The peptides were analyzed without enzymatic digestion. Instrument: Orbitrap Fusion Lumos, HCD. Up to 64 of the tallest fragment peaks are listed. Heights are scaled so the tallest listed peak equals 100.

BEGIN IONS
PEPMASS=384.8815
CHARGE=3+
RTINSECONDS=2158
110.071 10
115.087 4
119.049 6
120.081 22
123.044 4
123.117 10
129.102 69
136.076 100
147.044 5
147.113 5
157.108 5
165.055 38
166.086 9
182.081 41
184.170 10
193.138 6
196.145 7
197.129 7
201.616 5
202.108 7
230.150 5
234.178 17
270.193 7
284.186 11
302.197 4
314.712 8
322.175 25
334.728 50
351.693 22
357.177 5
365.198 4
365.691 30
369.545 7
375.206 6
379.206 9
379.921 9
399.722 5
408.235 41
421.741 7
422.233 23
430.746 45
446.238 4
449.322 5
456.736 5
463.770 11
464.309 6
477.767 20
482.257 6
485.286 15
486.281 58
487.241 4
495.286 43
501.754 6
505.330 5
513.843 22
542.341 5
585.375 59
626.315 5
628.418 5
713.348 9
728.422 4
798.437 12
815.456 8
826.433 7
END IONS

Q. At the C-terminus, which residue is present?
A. That is tyrosine (Y).

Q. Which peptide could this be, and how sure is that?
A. RSWGRSLKY (confidence 0.99)

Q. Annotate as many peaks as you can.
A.
imm Y	136.076
y1	182.081
b5++	322.175
b6-NH3++	357.177
b6++	365.691
prec-NH3+++	379.206
b7++	422.233
b8-NH3++	477.767
b8++	486.281
b4	487.241
b5-NH3	626.315
b6-NH3	713.348
b7-NH3	826.433

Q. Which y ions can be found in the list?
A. y1.

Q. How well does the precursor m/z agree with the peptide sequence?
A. m/z (calc) = 384.8806; error = +2.3 ppm.